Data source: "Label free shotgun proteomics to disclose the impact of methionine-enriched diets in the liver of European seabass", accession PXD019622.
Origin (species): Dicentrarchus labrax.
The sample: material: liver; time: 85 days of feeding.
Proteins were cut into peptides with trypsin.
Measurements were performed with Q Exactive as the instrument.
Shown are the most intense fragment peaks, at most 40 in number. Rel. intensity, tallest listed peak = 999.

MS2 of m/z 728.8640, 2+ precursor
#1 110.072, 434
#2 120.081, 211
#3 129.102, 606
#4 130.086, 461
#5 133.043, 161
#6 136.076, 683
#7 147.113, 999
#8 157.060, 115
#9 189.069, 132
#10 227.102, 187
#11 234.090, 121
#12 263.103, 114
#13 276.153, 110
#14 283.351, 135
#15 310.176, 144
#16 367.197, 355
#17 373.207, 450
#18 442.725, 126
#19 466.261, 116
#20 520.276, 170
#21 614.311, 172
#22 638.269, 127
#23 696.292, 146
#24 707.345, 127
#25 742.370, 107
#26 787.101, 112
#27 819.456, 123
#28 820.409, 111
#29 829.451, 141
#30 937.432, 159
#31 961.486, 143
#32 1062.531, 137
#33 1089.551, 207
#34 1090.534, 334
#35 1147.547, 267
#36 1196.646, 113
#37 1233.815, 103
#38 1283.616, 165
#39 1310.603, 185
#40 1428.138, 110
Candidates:
#1 C(cam)TGYRPILEGYK, strong
Elemental formula: C65H101N17O19S | Precursor error: -3.1 ppm | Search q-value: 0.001 | Precursor neutral mass: 1455.713 Da | Order taken from the database: C1-R5, P6-L8
Peak labels:
129.10: y1-H2O
130.09: y1-NH3
133.04: a1
136.08: imm(Y)
147.11: y1
234.09: a2
310.18: y2
367.20: y3
638.27: b5
819.46: y7
961.49: b8
1062.53: a9
1090.53: b9
1147.55: b10
1310.60: b11